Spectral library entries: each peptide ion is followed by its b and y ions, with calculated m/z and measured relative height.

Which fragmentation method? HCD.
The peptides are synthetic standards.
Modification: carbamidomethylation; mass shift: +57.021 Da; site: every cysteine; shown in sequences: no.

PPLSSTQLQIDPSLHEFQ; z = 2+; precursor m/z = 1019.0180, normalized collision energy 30
147.076 / 12.0 <y(1)>
195.113 / 2.0 <b(2)>
294.145 / 4.0 <y(2)>
308.197 / 14.0 <b(3)>
395.229 / 11.0 <b(4)>
423.187 / 1.0 <y(3)>
482.261 / 4.0 <b(5)>
560.246 / 44.0 <y(4)>
583.309 / 5.0 <b(6)>
673.330 / 9.0 <y(5)>
760.362 / 4.0 <y(6)>
807.928 / 9.0 <b(15)(2+)>
824.451 / 18.0 <b(8)>
857.415 / 100.0 <y(7)>
872.449 / 10.0 <b(16)(2+)>
945.983 / 4.0 <b(17)(2+)>
952.510 / 12.0 <b(9)>
972.442 / 26.0 <y(8)>
1065.594 / 12.0 <b(10)>
1085.526 / 12.0 <y(9)>
1180.621 / 23.0 <b(11)>
1213.585 / 9.0 <y(10)>
1326.669 / 9.0 <y(11)>
1364.706 / 2.0 <b(13)>
1454.727 / 4.0 <y(12)>
1477.790 / 2.0 <b(14)>

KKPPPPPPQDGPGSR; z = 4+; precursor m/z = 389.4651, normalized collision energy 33
129.102 / 33.0 <b(2)(2+)>
175.119 / 34.0 <y(1)>
208.616 / 46.0 <y(4)(2+)>
226.155 / 15.0 <b(4)(2+)>
237.127 / 8.0 <y(5)(2+)>
257.197 / 9.0 <b(2)>
262.151 / 13.0 <y(2)>
274.681 / 43.0 <b(5)(2+)>
319.172 / 96.0 <y(3)>
323.208 / 100.0 <b(6)(2+)>
354.250 / 6.0 <b(3)>
371.734 / 78.0 <b(7)(2+)>
407.196 / 10.0 <y(8)(2+)>
416.225 / 77.0 <y(4)>
420.261 / 22.0 <b(8)(2+)>
451.303 / 9.0 <b(4)>
455.723 / 15.0 <y(9)(2+)>
473.247 / 58.0 <y(5)>
484.290 / 10.0 <b(9)(2+)>
548.355 / 9.0 <b(5)>
588.274 / 34.0 <y(6)>
645.408 / 5.0 <b(6)>
716.332 / 4.0 <y(7)>
813.385 / 9.0 <y(8)>

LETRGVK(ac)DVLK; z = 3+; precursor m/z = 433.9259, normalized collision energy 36
147.113 / 100.0 <y(1)>
243.134 / 13.0 <b(2)>
260.197 / 59.0 <y(2)>
359.265 / 21.0 <y(3)>
474.292 / 11.0 <y(4)>
529.322 / 47.0 <y(9)(2+)>
557.304 / 2.0 <b(5)>
593.843 / 49.0 <y(10)(2+)>
644.398 / 13.0 <y(5)>
656.373 / 5.0 <b(6)>
800.488 / 9.0 <y(7)>
941.505 / 18.0 <b(8)>
1040.573 / 22.0 <b(9)>

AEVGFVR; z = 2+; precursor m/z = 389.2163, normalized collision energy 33
175.119 / 58.0 <y(1)>
201.087 / 47.0 <b(2)>
274.187 / 9.0 <y(2)>
421.256 / 6.0 <y(3)>
478.277 / 93.0 <y(4)>
577.346 / 100.0 <y(5)>
706.388 / 14.0 <y(6)>

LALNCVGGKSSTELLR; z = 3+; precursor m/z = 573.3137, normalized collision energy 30
175.119 / 23.0 <y(1)>
185.128 / 78.0 <b(2)>
288.203 / 14.0 <y(2)>
298.213 / 11.0 <b(3)>
401.287 / 20.0 <y(3)>
467.272 / 11.0 <y(8)(2+)>
524.293 / 28.0 <y(10)(2+)>
530.330 / 25.0 <y(4)>
573.828 / 13.0 <y(11)(2+)>
653.843 / 12.0 <y(12)(2+)>
710.864 / 84.0 <y(13)(2+)>
718.409 / 50.0 <y(6)>
767.406 / 67.0 <y(14)(2+)>
802.925 / 45.0 <y(15)(2+)>
805.441 / 100.0 <y(7)>
1047.579 / 11.0 <y(10)>

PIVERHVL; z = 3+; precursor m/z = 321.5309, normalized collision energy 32
132.102 / 34.0 <y(1)>
211.144 / 33.0 <b(2)>
231.170 / 13.0 <y(2)>
298.182 / 19.0 <b(5)(2+)>
310.213 / 6.0 <b(3)>
366.711 / 10.0 <b(6)(2+)>
368.229 / 11.0 <y(3)>
376.724 / 12.0 <y(6)(2+)>
439.255 / 10.0 <b(4)>
524.330 / 20.0 <y(4)>
595.356 / 57.0 <b(5)>
653.373 / 76.0 <y(5)>
732.415 / 17.0 <b(6)>
752.441 / 100.0 <y(6)>

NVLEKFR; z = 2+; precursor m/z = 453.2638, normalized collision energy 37
175.119 / 24.0 <y(1)>
214.119 / 20.0 <b(2)>
322.187 / 10.0 <y(2)>
327.203 / 3.0 <b(3)>
346.708 / 8.0 <y(5)(2+)>
396.242 / 2.0 <y(6)(2+)>
450.282 / 30.0 <y(3)>
579.325 / 47.0 <y(4)>
692.409 / 100.0 <y(5)>
791.477 / 4.0 <y(6)>

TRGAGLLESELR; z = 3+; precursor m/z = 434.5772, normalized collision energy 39
158.092 / 15.0 <b(3)(2+)>
175.119 / 48.0 <y(1)>
258.156 / 8.0 <b(2)>
288.203 / 73.0 <y(2)>
315.178 / 2.0 <b(3)>
386.215 / 3.0 <b(4)>
417.246 / 12.0 <y(3)>
443.236 / 74.0 <b(5)>
504.278 / 69.0 <y(4)>
556.320 / 100.0 <b(6)>
633.320 / 67.0 <y(5)>
669.404 / 15.0 <b(7)>
746.404 / 9.0 <y(6)>
798.447 / 2.0 <b(8)>

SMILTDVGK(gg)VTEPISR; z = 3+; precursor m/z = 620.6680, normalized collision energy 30
175.119 / 7.0 <y(1)>
219.080 / 85.0 <b(2)>
236.648 / 13.0 <y(4)(2+)>
262.151 / 10.0 <y(2)>
332.164 / 44.0 <b(3)>
375.235 / 3.0 <y(3)>
445.248 / 7.0 <b(4)>
472.288 / 100.0 <y(4)>
522.296 / 9.0 <y(8)(2+)>
546.296 / 3.0 <b(5)>
550.807 / 15.0 <y(9)(2+)>
600.341 / 19.0 <y(10)(2+)>
601.330 / 36.0 <y(5)>
630.337 / 2.0 <b(11)(2+)>
657.854 / 13.0 <y(11)(2+)>
702.378 / 97.0 <y(6)>
708.378 / 56.0 <y(12)(2+)>
743.385 / 2.0 <b(13)(2+)>
760.391 / 2.0 <b(7)>
764.920 / 59.0 <y(13)(2+)>
801.446 / 68.0 <y(7)>
821.462 / 32.0 <y(14)(2+)>
843.443 / 2.0 <b(15)(2+)>
1043.584 / 11.0 <y(8)>
1059.550 / 5.0 <b(9)>
1100.606 / 40.0 <y(9)>
1199.674 / 4.0 <y(10)>
1314.701 / 4.0 <y(11)>
1415.749 / 5.0 <y(12)>

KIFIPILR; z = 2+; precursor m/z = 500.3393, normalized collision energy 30
175.119 / 5.0 <y(1)>
242.186 / 9.0 <b(2)>
249.674 / 2.0 <y(4)(2+)>
389.255 / 4.0 <b(3)>
498.340 / 50.0 <y(4)>
502.339 / 5.0 <b(4)>
611.424 / 16.0 <y(5)>
758.492 / 100.0 <y(6)>
871.576 / 34.0 <y(7)>

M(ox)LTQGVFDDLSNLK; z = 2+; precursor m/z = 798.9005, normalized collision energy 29
147.113 / 14.0 <y(1)>
260.197 / 10.0 <y(2)>
261.127 / 100.0 <b(2)>
362.174 / 33.0 <b(3)>
374.240 / 10.0 <y(3)>
461.272 / 18.0 <y(4)>
490.233 / 6.0 <b(4)>
547.254 / 12.0 <b(5)>
574.356 / 34.0 <y(5)>
618.317 / 7.0 <y(11)(2+)>
646.323 / 5.0 <b(6)>
668.841 / 4.0 <y(12)(2+)>
689.383 / 20.0 <y(6)>
804.410 / 25.0 <y(7)>
951.478 / 85.0 <y(8)>
1023.445 / 4.0 <b(9)>
1050.547 / 20.0 <y(9)>
1107.568 / 98.0 <y(10)>
1235.627 / 27.0 <y(11)>
1336.674 / 56.0 <y(12)>
1449.758 / 4.0 <y(13)>